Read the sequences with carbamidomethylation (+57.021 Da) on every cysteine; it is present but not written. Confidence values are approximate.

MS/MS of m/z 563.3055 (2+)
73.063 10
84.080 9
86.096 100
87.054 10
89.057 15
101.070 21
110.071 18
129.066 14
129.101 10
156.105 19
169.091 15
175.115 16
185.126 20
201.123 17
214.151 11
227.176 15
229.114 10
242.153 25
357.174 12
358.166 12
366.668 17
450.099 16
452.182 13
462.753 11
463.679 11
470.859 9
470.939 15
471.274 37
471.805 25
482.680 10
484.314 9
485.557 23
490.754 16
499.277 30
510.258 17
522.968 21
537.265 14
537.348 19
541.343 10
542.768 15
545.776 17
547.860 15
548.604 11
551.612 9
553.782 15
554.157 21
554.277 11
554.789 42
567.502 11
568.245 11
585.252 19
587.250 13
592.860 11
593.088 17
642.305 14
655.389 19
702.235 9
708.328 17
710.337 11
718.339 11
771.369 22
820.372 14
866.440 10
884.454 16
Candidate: GALDNNGPVLR 0.98
Modified residues: none | Error: +2.3 ppm | Intensity explained: 34% | Cleavages seen: 5 of 10 | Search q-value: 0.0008 | From protein: Mitochondrial acidic protein MAM33 (L484_012583, W9R795) | Residues: 66-76
Explained peaks: 541.343 is y5, 655.389 is y6 +N, 884.454 is y8 +DN, 499.277 is y9++ +L, 129.066 is b2 +GA, 242.153 is b3 +L, 357.174 is b4 +D, 585.252 is b6 +NN, 866.440 is y8-H2O, 490.754 is y9-NH3++, 568.245 is b6-NH3, 101.070 is a2, 214.151 is a3, 554.789 is prec-NH3++, 86.096 is Imm-L/I, 87.054 is Imm-N

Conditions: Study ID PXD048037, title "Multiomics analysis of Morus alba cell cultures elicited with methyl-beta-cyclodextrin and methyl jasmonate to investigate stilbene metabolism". This sample is of Morus alba origin. Experimental condition: material: suspension culture cells; extract: total protein, phenol extraction, tryptic digest. The protease here was trypsin. Spectra were recorded on 6550 iFunnel Q-TOF LC/MS using CID fragmentation.